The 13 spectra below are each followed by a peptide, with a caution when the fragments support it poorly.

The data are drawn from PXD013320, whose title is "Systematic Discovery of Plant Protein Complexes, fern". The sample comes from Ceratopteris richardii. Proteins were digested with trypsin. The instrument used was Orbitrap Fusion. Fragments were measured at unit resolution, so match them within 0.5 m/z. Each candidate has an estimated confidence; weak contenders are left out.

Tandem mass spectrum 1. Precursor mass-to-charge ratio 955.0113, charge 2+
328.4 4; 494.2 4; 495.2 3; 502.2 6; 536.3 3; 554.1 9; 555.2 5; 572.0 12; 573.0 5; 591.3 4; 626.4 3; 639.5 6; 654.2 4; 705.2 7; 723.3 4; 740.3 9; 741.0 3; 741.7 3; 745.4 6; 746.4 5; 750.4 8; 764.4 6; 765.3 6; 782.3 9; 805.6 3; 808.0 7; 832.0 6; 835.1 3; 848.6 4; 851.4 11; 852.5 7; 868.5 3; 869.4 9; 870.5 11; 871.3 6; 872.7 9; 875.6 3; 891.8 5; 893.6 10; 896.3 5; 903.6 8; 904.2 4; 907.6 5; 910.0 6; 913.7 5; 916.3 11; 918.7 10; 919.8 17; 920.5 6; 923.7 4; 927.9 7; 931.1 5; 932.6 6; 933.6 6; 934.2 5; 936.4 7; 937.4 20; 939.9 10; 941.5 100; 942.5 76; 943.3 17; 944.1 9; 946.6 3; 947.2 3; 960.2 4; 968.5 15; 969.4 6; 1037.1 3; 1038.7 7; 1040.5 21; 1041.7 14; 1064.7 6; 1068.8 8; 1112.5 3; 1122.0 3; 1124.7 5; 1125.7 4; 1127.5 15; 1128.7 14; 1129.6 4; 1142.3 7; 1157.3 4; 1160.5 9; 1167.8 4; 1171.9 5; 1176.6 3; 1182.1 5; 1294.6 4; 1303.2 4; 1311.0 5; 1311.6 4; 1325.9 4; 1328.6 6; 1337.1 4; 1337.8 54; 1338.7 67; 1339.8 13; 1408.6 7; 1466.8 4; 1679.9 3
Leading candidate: GAVDTGAPLSVPVGQNTLGR
Match probability: 0.90
Molecular formula: C81H137N25O28
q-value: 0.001
Cleavage: one end was not made by the enzyme
Order not fixed by the main ion series: G1-A7, P8-L9, P12-V13, G14-R20
Interpreted peaks: 554.1 b7-H2O | 745.4 y7 | 764.4 b9-H2O | 782.3 b9 | 851.4 b10-H2O | 852.5 b10-H2O M+1 | 869.4 b10 | 941.5 y9 | 942.5 y9 M+1 | 968.5 b11 | 969.4 b11 M+1 | 1040.5 y10 | 1041.7 y10 M+1 | 1127.5 y11 | 1337.8 y13

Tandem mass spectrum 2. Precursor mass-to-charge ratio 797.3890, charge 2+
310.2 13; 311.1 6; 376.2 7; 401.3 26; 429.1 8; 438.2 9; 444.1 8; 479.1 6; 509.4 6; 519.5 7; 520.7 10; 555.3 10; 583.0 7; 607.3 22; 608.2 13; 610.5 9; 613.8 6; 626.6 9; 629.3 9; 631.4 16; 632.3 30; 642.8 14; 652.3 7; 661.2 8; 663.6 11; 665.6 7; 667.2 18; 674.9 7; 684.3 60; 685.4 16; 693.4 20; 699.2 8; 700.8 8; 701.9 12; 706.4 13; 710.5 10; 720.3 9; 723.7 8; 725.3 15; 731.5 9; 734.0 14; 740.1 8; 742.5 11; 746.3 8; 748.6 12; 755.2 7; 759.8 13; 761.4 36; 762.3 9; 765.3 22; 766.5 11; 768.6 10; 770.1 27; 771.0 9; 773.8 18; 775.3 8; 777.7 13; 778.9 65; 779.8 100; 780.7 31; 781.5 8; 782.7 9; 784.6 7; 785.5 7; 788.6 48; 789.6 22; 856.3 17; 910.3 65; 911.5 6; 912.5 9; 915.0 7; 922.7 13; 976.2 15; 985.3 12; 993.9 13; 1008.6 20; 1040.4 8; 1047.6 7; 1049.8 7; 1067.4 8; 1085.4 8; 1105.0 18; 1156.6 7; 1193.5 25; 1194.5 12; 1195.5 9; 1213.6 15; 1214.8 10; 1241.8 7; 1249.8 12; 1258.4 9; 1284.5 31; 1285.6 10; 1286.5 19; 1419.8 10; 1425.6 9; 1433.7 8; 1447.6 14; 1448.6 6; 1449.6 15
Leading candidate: MLRPADGNETAGAYK
Match probability: 0.99
Molecular formula: C67H108N20O23S
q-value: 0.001
Cleavage: one end was not made by the enzyme
Order not fixed by the main ion series: M1-R3, P4-D6, G7-E9
Interpreted peaks: 310.2 y2 | 401.3 b3 | 438.2 y4 | 509.4 y5 | 610.5 y6 | 667.2 b6-NH3 | 684.3 b6 | 685.4 b6 M+1 | 788.6 precursor-H2O++ | 910.3 y9 | 911.5 y9 M+1 | 1067.4 b10-H2O | 1085.4 b10 | 1156.6 b11 | 1193.5 y12 | 1194.5 y12 M+1 | 1213.6 b12 | 1284.5 b13 | 1285.6 b13 M+1 | 1447.6 b14 | 1448.6 b14 M+1

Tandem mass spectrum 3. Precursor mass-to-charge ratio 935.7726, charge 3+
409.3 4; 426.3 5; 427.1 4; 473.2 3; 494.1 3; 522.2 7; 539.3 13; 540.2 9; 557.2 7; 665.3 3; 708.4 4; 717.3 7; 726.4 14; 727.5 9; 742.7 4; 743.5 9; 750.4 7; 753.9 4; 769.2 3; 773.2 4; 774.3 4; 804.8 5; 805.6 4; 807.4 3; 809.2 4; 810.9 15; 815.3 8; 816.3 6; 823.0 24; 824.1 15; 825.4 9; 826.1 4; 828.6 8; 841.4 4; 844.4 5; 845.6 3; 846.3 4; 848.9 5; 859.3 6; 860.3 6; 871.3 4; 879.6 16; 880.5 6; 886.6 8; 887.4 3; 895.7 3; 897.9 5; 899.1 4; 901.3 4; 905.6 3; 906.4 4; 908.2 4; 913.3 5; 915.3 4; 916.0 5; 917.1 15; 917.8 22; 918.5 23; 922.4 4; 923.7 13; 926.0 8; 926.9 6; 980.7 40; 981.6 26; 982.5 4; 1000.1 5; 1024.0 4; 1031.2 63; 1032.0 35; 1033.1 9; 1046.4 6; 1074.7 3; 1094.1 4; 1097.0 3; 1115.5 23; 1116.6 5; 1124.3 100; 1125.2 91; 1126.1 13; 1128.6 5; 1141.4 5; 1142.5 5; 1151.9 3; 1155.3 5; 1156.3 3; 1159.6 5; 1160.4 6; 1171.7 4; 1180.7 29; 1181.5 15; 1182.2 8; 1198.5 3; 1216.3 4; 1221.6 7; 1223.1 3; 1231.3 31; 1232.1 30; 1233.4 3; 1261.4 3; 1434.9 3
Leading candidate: DNLTLWTSDLPDEGGDEPPKM[Oxidation]ESIK isolated at M+2
Match probability: 0.90
Molecular formula: C120H187N29O46S
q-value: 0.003
Order not fixed by the main ion series: D1-L3, S8-D9, P11-K25
Interpreted peaks: 539.3 b5-H2O | 557.2 b5 | 726.4 b6-NH3 | 727.5 b6-NH3 M+1 | 743.5 b6 | 823.0 y15++ | 844.4 b7 | 845.6 b7 M+1 | 879.6 y16++ | 980.7 y18++ | 1031.2 y19++ | 1046.4 b9 | 1124.3 y20++ | 1159.6 b10 | 1180.7 y21++ | 1231.3 y22++

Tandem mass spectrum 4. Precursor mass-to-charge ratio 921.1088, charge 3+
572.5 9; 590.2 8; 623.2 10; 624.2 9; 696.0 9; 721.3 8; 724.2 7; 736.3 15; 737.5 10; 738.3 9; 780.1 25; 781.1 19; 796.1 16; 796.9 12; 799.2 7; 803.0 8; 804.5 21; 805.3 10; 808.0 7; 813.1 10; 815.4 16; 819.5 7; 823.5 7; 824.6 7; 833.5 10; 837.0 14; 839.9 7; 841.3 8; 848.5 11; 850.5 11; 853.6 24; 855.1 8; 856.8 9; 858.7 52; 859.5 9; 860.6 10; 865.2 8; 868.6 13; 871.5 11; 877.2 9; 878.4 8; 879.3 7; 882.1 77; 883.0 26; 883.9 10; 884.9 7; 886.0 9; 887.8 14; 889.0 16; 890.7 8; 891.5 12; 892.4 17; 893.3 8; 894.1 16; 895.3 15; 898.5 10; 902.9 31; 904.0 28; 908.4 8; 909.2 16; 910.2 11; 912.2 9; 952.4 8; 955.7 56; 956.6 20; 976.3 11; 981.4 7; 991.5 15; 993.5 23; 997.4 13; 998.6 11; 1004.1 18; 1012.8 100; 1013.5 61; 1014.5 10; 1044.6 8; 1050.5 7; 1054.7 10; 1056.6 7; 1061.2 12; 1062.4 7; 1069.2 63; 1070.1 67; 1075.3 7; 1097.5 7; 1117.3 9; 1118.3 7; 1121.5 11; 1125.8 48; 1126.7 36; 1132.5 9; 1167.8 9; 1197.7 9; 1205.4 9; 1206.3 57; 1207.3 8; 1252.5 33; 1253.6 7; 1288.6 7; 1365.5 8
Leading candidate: DAYC[Carbamidomethyl]LLNFGDSITTDHISPAGNIHK isolated at M+2
Match probability: 0.98
Molecular formula: C120H183N33O40S
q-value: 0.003
Order not fixed by the main ion series: D1-A2, Y3-C4, L6-N7, S11-I12, T13-I17, S18-P19, A20-K25
Interpreted peaks: 623.2 b5 | 696.0 y13++ | 736.3 b6 or y7 | 796.1 y15++ | 823.5 y8 | 850.5 b7 | 853.6 y16++ | 858.7 y23+++ | 882.1 y17++ | 955.7 y18++ | 997.4 b8 | 1012.8 y19++ or b18++ | 1056.6 y10-NH3 | 1061.2 b19++ | 1069.2 y20++ | 1125.8 y21++

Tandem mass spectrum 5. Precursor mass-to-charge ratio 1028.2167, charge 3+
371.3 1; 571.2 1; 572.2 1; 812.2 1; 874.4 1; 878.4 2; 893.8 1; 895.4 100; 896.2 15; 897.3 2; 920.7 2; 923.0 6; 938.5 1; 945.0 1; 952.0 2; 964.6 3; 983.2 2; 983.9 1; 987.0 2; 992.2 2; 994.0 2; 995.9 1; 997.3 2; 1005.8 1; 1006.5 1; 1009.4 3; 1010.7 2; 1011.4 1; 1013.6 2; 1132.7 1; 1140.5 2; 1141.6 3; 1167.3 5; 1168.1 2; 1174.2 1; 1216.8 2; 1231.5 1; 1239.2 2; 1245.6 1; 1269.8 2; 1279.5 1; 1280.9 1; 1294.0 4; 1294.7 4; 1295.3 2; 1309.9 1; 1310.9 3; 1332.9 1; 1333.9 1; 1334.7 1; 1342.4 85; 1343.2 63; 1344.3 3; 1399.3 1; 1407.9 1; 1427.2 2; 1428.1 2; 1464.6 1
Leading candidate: EVGLPPGVLNIVTGLGPEAGAPLSSHPM[Oxidation]LDK isolated at M+1
Match probability: 0.90
Molecular formula: C137H225N35O43S
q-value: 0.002
Order not fixed by the main ion series: E1-V2, G3-L4, P6-G7, L9-K31
Interpreted peaks: 895.4 y27+++ | 1167.3 y23++ | 1216.8 y24++ | 1294.0 y26++ | 1342.4 y27++ | 1427.2 y29++

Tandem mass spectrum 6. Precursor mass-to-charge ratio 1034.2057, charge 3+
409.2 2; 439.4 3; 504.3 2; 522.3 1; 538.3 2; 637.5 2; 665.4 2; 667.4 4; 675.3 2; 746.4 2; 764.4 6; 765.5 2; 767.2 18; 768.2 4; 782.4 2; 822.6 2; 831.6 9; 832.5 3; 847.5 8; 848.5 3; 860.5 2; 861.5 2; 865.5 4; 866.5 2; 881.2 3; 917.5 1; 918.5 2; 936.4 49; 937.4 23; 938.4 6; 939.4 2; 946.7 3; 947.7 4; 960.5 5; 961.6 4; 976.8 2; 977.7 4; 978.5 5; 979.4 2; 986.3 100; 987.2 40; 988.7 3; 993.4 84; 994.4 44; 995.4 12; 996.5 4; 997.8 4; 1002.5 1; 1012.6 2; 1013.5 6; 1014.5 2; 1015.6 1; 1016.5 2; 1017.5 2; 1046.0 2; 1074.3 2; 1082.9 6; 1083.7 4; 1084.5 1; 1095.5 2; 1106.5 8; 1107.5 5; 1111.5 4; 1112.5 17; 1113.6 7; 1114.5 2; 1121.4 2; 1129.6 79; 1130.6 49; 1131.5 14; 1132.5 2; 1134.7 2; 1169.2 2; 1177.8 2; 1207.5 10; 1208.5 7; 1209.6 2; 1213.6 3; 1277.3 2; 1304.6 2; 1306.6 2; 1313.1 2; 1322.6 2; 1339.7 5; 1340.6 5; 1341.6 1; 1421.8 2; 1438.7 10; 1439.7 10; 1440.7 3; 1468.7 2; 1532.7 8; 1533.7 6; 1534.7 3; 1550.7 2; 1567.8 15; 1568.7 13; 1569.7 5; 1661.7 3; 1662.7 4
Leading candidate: YAQIAQANGLVPIVEPEVTLGPGDYSIER isolated at M+1
Match probability: 0.95
Molecular formula: C139H219N35O45
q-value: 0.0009
Order not fixed by the main ion series: Y1-Q6, N8-V11, P12-I13, P16-V18, P22-D24, Y25-R29
Interpreted peaks: 667.4 y5 | 675.3 b6 | 746.4 b7 | 764.4 y6-H2O | 765.5 y6-H2O M+1 | 767.2 y14++ | 831.6 y15++ | 936.4 y8 | 986.3 y18++ | 993.4 y9 | 994.4 y9 M+1 | 1013.5 b10-NH3 | 1014.5 b10-NH3 M+1 | 1106.5 y10 | 1107.5 y10 M+1 | 1112.5 b11-NH3 | 1113.6 b11-NH3 M+1 | 1129.6 b11 | 1130.6 b11 M+1 | 1207.5 y11 | 1208.5 y11 M+1 | 1339.7 b13 | 1340.6 b13 M+1 | 1438.7 b14 | 1439.7 b14 M+1 | 1532.7 y14 | 1533.7 y14 M+1 | 1567.8 b15 | 1568.7 b15 M+1 | 1661.7 y15 | 1662.7 y15 M+1

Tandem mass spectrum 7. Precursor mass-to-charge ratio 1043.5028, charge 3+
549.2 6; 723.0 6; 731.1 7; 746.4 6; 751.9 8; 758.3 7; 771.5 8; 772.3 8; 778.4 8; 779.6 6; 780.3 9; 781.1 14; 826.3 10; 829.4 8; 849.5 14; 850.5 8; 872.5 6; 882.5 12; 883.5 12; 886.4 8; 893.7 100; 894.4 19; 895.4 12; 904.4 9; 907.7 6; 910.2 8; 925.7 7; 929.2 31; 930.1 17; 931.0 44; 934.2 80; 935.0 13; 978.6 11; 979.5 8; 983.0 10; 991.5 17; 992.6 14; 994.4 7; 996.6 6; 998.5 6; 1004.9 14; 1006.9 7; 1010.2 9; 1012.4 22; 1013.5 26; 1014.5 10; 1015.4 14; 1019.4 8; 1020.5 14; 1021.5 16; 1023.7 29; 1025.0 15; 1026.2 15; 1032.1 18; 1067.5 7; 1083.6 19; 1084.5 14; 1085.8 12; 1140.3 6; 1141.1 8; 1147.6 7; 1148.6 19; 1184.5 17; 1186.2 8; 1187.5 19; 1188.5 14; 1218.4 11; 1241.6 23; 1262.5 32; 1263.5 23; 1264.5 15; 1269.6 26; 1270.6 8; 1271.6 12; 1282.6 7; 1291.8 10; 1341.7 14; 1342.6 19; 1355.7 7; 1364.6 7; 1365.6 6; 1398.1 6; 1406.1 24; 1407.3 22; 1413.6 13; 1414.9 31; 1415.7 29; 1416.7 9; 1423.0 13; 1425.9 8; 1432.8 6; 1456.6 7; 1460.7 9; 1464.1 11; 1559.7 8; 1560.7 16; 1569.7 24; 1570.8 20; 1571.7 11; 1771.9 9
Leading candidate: GPIENLSDHLADPTVNNAWAYATQ[Deamidated]FTPGK
Match probability: 0.50
Runners-up: GPIENLSDHLADPTVN[Deamidated]NAWAYATQFTPGK [0.05]; GPIENLSDHLADPTVNN[Deamidated]AWAYATQFTPGK [0.05]
Interpreted peaks (first sequence): 549.2 y5 | 731.1 b14++ | 771.5 b15-H2O++ | 780.3 b15++ | 826.3 b8 | 934.2 y17++ | 991.5 y18++ | 996.6 y9-NH3 | 1013.5 y9 | 1014.5 y9 M+1 | 1067.5 y10-NH3 | 1083.6 y20++ | 1140.3 b21++ | 1147.6 b11 | 1262.5 b12 | 1263.5 b12 M+1 | 1341.7 y12 | 1342.6 b13-NH3 | 1414.9 b26++ | 1460.7 b14 | 1559.7 b15 | 1569.7 y14 | 1570.8 y14 M+1

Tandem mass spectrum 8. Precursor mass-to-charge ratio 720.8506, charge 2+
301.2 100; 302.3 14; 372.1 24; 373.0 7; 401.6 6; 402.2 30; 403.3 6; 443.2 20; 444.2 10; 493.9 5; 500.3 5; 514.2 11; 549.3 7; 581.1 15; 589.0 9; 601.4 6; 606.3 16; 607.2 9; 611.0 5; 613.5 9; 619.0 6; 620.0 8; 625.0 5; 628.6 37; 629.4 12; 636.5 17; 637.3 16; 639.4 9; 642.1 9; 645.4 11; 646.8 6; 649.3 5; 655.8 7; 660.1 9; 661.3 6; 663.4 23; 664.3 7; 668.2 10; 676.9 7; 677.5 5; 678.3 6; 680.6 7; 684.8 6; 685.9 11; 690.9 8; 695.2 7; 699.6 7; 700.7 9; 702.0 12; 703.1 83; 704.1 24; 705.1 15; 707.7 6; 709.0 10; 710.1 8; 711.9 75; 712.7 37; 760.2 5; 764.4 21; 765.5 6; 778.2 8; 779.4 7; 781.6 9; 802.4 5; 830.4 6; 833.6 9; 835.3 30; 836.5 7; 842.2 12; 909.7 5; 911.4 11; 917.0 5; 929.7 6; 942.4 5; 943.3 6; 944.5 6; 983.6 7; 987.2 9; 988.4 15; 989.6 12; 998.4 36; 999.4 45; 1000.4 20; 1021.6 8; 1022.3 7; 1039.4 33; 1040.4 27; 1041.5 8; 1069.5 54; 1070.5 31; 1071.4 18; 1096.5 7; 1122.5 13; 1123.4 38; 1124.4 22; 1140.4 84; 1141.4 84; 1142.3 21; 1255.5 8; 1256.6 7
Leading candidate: NAWAYATNFTPGK
Match probability: 0.99
Molecular formula: C67H93N17O19
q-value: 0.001
Cleavage: one end was not made by the enzyme
Order not fixed by the main ion series: N1-A2, P11-K13
Interpreted peaks: 301.2 y3 | 372.1 b3 | 373.0 b3 M+1 | 402.2 y4 | 403.3 y4 M+1 | 443.2 b4 | 549.3 y5 | 606.3 b5 | 628.6 y11++ | 649.3 a6 | 663.4 y6 | 664.3 y6 M+1 | 711.9 precursor-H2O++ | 764.4 y7 | 765.5 y7 M+1 | 835.3 y8 | 836.5 y8 M+1 | 998.4 y9 | 1021.6 b9-H2O | 1039.4 b9 | 1040.4 b9 M+1 | 1069.5 y10 | 1070.5 y10 M+1 | 1122.5 b10-H2O | 1140.4 b10 | 1255.5 y11 | 1256.6 y11 M+1

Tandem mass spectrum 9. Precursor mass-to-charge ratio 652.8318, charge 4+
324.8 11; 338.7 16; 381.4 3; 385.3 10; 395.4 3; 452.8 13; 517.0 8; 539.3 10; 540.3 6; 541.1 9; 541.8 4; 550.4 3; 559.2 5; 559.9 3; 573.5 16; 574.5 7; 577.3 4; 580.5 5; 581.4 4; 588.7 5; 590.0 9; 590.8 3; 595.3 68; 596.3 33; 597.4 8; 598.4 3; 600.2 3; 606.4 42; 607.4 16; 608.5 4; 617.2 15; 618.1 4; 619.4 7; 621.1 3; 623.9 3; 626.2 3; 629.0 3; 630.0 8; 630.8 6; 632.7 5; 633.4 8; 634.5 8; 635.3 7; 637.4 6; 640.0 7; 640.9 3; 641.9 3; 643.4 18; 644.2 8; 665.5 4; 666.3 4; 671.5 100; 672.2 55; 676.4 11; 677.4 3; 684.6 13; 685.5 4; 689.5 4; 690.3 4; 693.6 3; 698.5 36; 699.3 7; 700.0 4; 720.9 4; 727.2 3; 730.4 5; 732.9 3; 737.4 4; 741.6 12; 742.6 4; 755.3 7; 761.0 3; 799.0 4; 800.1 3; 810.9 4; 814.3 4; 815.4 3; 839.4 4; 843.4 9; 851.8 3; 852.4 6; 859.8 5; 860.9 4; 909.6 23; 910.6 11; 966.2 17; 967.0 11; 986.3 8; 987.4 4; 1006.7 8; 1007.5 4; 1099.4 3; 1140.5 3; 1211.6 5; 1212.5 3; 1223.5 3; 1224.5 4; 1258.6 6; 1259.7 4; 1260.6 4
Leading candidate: RVEPGHLDQLLHPQFEDPSTYK isolated at M+2
Match probability: 0.99
Molecular formula: C117H176N32O36
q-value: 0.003
Order not fixed by the main ion series: R1-E3, P4-G5, Q9-L10, P13-Q14, E16-D17, P18-K22
Interpreted peaks: 338.7 b6++ | 385.3 b3 | 452.8 b8++ | 539.3 b5 | 541.1 b14+++ | 573.5 b10++ | 595.3 y5 | 596.3 y5 M+1 | 606.4 y10++ | 671.5 b17+++ | 676.4 b6 | 677.4 b6 M+1 | 698.5 b12++ | 741.6 y19+++ | 839.4 y7 | 909.6 y15++ | 966.2 y16++ | 986.3 y8 | 987.4 y8 M+1 | 1006.7 b17++ | 1211.6 y10 | 1212.5 y10 M+1 | 1258.6 b11 | 1259.7 b11 M+1

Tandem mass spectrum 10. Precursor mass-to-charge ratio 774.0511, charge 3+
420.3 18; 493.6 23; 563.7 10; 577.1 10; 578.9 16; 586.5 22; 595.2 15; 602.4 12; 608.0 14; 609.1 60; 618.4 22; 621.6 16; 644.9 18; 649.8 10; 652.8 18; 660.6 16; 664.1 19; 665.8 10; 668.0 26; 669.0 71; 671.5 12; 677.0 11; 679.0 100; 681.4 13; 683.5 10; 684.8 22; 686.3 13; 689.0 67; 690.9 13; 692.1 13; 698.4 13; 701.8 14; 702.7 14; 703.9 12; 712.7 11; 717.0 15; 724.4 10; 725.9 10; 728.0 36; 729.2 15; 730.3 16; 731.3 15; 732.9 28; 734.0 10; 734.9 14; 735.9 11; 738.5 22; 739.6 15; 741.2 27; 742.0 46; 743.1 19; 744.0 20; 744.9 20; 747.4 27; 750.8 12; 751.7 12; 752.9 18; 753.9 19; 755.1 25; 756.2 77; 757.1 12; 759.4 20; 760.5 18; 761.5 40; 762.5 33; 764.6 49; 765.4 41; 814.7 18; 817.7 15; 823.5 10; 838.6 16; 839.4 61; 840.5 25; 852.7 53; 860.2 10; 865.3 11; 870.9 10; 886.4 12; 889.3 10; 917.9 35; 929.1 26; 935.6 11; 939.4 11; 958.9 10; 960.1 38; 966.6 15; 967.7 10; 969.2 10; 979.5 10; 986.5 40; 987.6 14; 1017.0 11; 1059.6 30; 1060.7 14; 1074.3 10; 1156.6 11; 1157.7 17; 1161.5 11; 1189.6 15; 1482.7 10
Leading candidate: MAAQDQPHENLVFPEEVLPR
Match probability: 0.70
Interpreted peaks: 595.2 y5-H2O | 609.1 b11-H2O++ | 618.4 b11++ | 668.0 b12++ | 741.2 b13++ | 838.6 y14++ | 839.4 y7 | 840.5 y7 M+1 | 960.1 y16++ | 986.5 y8 | 987.6 y8 M+1 | 1059.6 y18++

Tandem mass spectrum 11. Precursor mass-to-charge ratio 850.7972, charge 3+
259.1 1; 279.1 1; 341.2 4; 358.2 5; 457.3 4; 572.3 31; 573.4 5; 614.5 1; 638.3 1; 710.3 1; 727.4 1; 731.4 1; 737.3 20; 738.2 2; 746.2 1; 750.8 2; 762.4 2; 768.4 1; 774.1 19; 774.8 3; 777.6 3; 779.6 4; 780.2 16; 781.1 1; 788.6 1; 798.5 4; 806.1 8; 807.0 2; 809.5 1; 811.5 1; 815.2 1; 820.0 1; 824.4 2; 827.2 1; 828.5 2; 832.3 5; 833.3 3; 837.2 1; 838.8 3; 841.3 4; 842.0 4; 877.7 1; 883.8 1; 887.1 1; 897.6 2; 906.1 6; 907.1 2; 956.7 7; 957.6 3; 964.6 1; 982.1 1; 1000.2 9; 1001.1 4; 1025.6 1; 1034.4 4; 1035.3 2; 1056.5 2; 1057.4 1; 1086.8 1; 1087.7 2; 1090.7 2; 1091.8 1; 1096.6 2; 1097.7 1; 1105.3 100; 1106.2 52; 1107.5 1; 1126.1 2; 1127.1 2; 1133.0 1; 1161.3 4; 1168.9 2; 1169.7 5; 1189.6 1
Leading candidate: VLQPLSTEAGGPLILNHVSYVADR isolated at M+1
Match probability: 0.90
Molecular formula: C114H185N31O35
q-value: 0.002
Order not fixed by the main ion series: V1-L2, P4-L5, G11-R24
Interpreted peaks: 341.2 b3 | 737.3 y21+++ | 774.1 y22-H2O+++ or y22-NH3+++ | 777.6 y14++ | 780.2 y22+++ | 806.1 y15++ | 841.3 y16++ | 906.1 y17++ | 956.7 y18++ | 1000.2 y19++ | 1105.3 y21++

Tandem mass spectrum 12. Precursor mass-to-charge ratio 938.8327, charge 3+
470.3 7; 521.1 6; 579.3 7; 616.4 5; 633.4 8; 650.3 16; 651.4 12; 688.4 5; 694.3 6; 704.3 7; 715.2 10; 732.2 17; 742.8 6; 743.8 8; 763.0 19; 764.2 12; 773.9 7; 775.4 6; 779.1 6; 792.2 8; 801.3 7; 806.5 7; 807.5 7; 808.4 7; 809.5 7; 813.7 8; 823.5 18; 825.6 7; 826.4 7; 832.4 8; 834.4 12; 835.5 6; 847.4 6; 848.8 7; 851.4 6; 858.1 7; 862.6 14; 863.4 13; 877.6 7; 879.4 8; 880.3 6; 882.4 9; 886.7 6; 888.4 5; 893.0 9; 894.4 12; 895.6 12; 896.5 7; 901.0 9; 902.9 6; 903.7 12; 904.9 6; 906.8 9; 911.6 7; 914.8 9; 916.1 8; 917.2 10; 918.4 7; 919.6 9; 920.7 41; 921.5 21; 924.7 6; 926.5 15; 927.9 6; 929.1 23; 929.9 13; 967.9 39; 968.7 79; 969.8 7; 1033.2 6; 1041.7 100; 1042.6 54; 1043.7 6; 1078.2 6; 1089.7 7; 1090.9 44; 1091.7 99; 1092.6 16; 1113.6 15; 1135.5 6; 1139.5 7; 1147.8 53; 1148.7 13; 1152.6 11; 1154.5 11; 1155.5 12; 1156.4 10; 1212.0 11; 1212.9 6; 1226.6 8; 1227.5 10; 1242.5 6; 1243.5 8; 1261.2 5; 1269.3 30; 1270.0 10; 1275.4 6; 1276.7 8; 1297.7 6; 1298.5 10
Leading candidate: LYNEIVFPILSPNPDTNKDVHFLK isolated at M+1
Match probability: 0.98
Molecular formula: C132H201N31O37
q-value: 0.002
Order not fixed by the main ion series: P12-V20, H21-K24
Interpreted peaks: 633.4 b5 | 732.2 b6 | 763.0 y13++ | 806.5 y14++ | 879.4 b7 | 901.0 y23+++ | 919.6 y16++ | 967.9 y17++ | 1041.7 y18++ | 1089.7 b9 | 1090.9 y19++ | 1135.5 b20++ | 1147.8 y20++ | 1212.0 y21++ | 1269.3 y22++

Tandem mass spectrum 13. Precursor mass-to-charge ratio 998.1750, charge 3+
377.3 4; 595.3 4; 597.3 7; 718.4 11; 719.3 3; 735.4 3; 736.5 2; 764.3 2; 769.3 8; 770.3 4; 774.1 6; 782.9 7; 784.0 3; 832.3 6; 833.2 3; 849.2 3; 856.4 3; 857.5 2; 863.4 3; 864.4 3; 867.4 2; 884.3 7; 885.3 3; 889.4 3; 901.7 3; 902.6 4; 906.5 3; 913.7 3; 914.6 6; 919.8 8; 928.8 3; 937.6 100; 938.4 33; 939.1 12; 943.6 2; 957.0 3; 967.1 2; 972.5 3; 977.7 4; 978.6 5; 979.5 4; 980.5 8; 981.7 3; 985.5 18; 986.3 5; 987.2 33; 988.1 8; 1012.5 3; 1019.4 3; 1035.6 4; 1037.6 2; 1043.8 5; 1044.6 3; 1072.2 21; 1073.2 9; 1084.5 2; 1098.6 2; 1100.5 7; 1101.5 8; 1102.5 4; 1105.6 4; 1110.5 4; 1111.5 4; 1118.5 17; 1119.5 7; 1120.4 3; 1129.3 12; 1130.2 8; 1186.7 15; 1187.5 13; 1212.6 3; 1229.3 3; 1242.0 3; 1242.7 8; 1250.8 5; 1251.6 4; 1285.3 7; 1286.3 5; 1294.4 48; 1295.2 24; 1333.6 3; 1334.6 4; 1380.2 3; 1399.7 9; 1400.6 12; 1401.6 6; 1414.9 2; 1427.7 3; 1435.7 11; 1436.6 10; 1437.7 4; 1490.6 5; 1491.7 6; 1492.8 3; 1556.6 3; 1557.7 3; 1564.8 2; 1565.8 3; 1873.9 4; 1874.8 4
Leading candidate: YAGISQDNGLVPIVEPEVLLDGDHGIDR isolated at M+1
Match probability: 0.99
Molecular formula: C131H207N35O45
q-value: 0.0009
Order not fixed by the main ion series: G3-I4, P12-V14, P16-V18, G22-D23, H24-R28
Interpreted peaks: 597.3 y5 | 718.4 y13++ or b7-NH3 | 735.4 b7 | 769.3 y7 | 770.3 y7 M+1 | 782.9 y14++ | 849.2 b8 | 884.3 y8 | 885.3 y8 M+1 | 906.5 b9 | 919.8 y26+++ | 937.6 y17++ | 987.2 y18++ | 1019.4 b10 | 1043.8 y19++ | 1072.2 y20++ | 1100.5 b11-H2O | 1101.5 b11-NH3 | 1102.5 b11-NH3 M+1 | 1110.5 y10 | 1118.5 b11 | 1119.5 b11 M+1 | 1129.3 y21++ | 1186.7 y22++ | 1250.8 y23++ | 1294.4 y24++ | 1400.6 b27-NH3++ or b27-H2O++ | 1414.9 y27++ | 1427.7 b14 | 1435.7 y13 | 1436.6 y13 M+1 | 1556.6 b15 | 1557.7 b15 M+1 | 1564.8 y14 | 1565.8 y14 M+1 | 1873.9 y17 | 1874.8 y17 M+1